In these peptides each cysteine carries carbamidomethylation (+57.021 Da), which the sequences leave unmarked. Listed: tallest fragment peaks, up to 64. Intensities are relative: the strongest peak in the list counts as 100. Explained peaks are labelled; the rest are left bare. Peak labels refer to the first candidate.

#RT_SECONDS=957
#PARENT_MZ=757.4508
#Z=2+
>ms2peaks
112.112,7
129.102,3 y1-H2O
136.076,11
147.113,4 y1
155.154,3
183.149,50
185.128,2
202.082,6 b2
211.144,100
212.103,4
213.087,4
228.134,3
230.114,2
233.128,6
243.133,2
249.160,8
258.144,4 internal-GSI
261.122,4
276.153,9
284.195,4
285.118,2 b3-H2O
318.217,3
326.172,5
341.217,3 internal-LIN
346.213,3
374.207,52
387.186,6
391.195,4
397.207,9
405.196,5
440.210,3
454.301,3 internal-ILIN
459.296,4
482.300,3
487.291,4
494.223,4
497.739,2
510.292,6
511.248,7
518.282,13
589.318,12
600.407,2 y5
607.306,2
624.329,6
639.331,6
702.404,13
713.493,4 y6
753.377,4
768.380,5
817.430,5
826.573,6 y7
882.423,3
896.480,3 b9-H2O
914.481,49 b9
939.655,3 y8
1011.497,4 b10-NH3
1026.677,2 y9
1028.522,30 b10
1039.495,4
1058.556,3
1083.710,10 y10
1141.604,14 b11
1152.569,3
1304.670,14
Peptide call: SNTQGSILINLLLK
P(correct): 0.99
Modified residues: none
Calculated mass: 1512.8875 Da
Explained intensity: 26%
Backbone bonds with an ion: 10 of 13
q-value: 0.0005

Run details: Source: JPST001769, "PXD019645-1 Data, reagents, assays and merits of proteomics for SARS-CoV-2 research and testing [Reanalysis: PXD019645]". Enzyme used for proteolysis: trypsin. Acquisition was done on Orbitrap Fusion Lumos.